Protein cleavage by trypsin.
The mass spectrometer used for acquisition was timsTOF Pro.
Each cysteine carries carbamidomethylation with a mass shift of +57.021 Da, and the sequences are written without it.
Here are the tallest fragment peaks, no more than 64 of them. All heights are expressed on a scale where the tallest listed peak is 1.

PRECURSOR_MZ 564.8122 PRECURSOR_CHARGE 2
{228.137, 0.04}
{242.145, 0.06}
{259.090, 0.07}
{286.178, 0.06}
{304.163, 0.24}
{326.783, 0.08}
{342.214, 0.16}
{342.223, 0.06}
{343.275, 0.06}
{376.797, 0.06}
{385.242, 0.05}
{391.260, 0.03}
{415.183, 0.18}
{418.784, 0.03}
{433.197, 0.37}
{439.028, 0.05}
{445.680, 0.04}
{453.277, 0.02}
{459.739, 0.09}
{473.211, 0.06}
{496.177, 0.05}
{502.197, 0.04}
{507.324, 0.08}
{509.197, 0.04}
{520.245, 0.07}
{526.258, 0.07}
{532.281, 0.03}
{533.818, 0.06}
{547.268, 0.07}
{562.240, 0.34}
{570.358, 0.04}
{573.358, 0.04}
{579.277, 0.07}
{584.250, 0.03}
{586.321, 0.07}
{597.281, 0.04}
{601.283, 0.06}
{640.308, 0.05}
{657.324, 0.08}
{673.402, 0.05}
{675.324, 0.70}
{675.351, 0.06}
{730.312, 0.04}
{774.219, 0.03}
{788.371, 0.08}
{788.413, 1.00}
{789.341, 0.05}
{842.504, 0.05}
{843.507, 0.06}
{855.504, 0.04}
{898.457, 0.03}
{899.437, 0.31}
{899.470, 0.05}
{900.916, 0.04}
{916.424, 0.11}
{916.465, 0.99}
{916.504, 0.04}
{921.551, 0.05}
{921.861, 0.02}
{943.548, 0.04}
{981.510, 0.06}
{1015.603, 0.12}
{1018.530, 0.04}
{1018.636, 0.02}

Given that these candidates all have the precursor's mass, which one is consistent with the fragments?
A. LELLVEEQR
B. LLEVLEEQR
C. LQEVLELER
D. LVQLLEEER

Answer: D
b and y ions that find a matching peak: 0 for A, 0 for B, 2 for C and 6 for D.

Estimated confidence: high
Peaks accounted for:
259.090,internal-EE
304.163,y2
415.183,y3-H2O
433.197,y3
562.240,y4
657.324,y5-H2O
675.324,y5
788.413,y6
898.457,y7-H2O
899.437,y7-NH3
916.465,y7